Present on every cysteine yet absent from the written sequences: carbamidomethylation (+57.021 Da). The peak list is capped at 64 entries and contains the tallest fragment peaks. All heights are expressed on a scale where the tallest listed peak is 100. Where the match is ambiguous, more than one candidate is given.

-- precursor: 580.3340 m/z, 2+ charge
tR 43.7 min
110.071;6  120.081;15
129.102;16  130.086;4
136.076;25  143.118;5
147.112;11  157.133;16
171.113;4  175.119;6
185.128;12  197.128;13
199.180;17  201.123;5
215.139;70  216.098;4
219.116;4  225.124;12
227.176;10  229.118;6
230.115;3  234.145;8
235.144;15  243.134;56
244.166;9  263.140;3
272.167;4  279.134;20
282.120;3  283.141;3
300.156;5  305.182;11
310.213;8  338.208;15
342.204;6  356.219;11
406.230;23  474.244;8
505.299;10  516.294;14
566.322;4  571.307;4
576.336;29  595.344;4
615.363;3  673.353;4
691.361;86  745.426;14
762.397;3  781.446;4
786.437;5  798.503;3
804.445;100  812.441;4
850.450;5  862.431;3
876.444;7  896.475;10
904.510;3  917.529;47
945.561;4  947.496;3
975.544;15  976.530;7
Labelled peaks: 147.112 is y1 +K, 234.145 is y2 +S, 305.182 is y3 +A, 406.230 is y4 +T, 505.299 is y5 +V, 576.336 is y6 +A, 691.361 is y7 +D, 804.445 is y8 +L, 917.529 is y9 +I, 243.134 is b2 +EL, 356.219 is b3 +I, 129.102 is y1-H2O, 130.086 is y1-NH3, 673.353 is y7-H2O, 786.437 is y8-H2O, 225.124 is b2-H2O, 338.208 is b3-H2O, 566.322 is b5-H2O, 215.139 is a2, 143.118 is int. AV-CO, 171.113 is int. AV, 199.180 is int. LI-CO, 201.123 is int. VT, 227.176 is int. LI, 229.118 is int. LD, 300.156 is int. LDA, 342.204 is int. ILD
Call: ELILDAVTASK
Confidence: near certain
Modified residues: none; Theoretical neutral mass: 1158.6496 Da; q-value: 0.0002; Neutral mass: 1158.653 Da

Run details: The sample was sourced from Scophthalmus maximus. Conditions of this sample: material: liver lipid droplets; time: 48 hours post-injection; treatment: PBS injection (control). Enzyme used for proteolysis: trypsin. Acquisition: HCD on Q Exactive HF.